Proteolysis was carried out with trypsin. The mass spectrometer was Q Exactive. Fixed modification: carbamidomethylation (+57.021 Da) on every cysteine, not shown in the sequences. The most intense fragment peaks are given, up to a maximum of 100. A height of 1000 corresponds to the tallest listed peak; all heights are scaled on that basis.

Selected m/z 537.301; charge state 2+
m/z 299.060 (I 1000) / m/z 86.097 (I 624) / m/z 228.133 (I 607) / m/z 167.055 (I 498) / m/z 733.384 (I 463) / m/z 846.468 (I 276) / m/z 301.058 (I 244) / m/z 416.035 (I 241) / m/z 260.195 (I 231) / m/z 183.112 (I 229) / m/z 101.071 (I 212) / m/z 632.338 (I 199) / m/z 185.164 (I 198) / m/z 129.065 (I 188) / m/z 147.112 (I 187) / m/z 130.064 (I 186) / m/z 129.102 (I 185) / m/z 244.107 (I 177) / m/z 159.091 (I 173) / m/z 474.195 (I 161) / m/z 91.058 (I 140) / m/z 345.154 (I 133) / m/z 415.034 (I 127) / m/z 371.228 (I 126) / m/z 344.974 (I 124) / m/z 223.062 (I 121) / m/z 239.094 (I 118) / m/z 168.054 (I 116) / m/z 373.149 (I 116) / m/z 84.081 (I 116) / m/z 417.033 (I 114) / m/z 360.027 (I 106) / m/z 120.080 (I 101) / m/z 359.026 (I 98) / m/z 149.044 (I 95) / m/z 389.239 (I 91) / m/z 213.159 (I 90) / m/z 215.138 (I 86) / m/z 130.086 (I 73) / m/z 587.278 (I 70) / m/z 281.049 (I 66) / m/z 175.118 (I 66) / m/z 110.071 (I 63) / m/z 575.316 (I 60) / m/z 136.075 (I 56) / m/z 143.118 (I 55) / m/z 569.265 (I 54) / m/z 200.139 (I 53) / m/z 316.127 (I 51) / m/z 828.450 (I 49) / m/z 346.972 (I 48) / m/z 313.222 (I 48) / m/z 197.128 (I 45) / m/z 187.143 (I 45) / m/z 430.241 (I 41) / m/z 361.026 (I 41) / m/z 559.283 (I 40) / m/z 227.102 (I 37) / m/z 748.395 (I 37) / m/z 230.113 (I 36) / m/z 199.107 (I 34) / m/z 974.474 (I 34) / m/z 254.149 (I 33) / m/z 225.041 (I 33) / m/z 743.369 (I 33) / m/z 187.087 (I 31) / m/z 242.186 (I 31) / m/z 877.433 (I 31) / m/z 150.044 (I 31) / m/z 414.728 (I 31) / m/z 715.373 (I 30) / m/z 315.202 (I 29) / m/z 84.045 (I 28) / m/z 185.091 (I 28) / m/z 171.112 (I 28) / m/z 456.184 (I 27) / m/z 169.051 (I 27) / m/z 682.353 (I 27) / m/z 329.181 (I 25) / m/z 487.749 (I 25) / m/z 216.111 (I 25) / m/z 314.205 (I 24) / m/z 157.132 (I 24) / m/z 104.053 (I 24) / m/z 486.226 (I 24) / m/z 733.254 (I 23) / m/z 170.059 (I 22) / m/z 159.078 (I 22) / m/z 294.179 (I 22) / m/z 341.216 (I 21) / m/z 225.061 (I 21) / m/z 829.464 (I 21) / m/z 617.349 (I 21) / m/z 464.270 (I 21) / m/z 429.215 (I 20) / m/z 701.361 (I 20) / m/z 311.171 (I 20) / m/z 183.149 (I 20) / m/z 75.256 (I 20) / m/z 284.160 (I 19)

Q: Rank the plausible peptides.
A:
- GAVLTGWELK | 99%

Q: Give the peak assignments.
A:
84.045 → Imm-E-H2O
84.081 → Imm-K-NH3
86.097 → Imm-L/I
101.071 → a2+
129.065 → b2+
129.102 → y1-H2O+
130.086 → y1-NH3+
147.112 → y1+
159.091 → Imm-W
200.139 → a3+
228.133 → b3+
242.186 → y2-H2O+
260.195 → y2+
313.222 → a4+
314.205 → internal VLT
341.216 → b4+
345.154 → internal TGW
371.228 → y3-H2O+
373.149 → internal GWE
389.239 → y3+
414.728 → y7-H2O++
429.215 → internal WEL
464.270 → y8-H2O++
474.195 → internal TGWE
575.316 → y4+
632.338 → y5+
715.373 → y6-H2O+
733.384 → y6+
828.450 → y7-H2O+
846.468 → y7+

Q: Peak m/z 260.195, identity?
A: mz=260.195; ion=y2+; description=the last 2 residues (LK), charge 1+

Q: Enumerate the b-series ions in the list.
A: b2, b3 and b4.